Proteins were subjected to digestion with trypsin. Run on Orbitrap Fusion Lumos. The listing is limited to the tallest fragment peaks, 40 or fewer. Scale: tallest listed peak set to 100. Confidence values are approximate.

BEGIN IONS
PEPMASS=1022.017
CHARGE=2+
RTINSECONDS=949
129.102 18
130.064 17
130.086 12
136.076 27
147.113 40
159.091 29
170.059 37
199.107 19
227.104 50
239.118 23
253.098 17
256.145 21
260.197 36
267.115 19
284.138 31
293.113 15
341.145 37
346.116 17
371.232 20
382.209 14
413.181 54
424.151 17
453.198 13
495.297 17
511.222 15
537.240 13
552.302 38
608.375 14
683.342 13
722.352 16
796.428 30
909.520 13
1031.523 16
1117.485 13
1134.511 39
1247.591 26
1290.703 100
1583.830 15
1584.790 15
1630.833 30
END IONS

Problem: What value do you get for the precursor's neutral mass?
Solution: (m/z − 1.00728) × 2 = 2042.019 Da.

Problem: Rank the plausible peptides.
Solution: WPEPENPNGLILMYEIK
Conf.: almost certain

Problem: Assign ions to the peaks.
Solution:
  147.11 y1 +K
  260.20 y2 +I
  552.30 y4 +YE
  683.34 y5 +M
  796.43 y6 +L
  909.52 y7 +I
  1290.70 y11
  1630.83 y14 +PEN
  284.14 b2 +WP
  413.18 b3 +E
  1134.51 b10
  1247.59 b11 +I
  129.10 y1-H2O
  130.09 y1-NH3
  371.23 y3-H2O
  1117.49 b10-NH3
  256.15 a2
  199.11 PE-CO internal
  227.10 PE internal
  293.11 YE internal
  341.15 PEN internal
  382.21 PNGL internal
  424.15 MYE internal
  453.20 PEPE internal
  537.24 LMYE internal
  608.38 PNGLIL internal
  136.08 Y immonium
  159.09 W immonium

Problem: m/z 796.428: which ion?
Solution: m/z 796.428 is due to y6, that is, the last 6 residues (LMYEIK), charge 1+.

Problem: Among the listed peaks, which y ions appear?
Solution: y1, y2, y4, y5, y6, y7, y11 and y14.

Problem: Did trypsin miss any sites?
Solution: No missed cleavages.

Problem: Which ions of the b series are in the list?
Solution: b2, b3, b10 and b11.